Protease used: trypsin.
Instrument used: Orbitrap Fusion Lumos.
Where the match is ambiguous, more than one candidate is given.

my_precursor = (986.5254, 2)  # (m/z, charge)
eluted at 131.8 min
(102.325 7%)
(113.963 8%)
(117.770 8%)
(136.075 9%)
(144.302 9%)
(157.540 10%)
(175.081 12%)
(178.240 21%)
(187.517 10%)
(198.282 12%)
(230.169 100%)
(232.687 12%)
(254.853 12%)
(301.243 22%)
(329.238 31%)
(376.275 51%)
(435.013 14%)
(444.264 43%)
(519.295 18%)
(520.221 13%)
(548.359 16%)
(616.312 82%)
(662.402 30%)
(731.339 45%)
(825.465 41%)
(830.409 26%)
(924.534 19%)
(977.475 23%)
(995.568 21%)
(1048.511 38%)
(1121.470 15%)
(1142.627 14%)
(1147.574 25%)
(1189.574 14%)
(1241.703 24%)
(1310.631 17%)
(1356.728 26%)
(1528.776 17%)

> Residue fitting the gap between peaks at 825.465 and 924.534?
Difference 99.069, in line with valine (V) (residue mass 99.068).

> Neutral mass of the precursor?
1971.036 Da, obtained as 2 × (m/z − 1.00728).

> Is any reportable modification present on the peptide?
Yes, record a TMT 6/10/11-plex tag on the N-terminus, deamidation on N4 and a TMT 6/10/11-plex tag on K14.

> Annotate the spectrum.
immonium Y 136.08, whole tag 230.17, a1 301.24, b1 329.24, y1 376.28, b2 444.26, y3 548.36, b4 616.31, y4 662.40, b5 731.34, y5 825.47, b6 830.41, y6 924.53, b7 977.48, y7 995.57, b8 1048.51, y8 1142.63, b9 1147.57, y9 1241.70, b10 1310.63, y10 1356.73, y12 1528.78

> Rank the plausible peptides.
[TMT6plex]-VDGN[Deamidated]DVFAVYNATK[TMT6plex]
Estimated confidence: very strong, 99%

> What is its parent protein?
2-oxoisovalerate dehydrogenase subunit alpha (TMEM91, A0ABI7XAC1), residues 397 to 410.

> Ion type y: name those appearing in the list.
y1, y3, y4, y5, y6, y7, y8, y9, y10 and y12.

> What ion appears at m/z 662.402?
Identity of m/z 662.402: y4 - the last 4 residues (NATK), charge 1+.

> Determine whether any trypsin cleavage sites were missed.
No.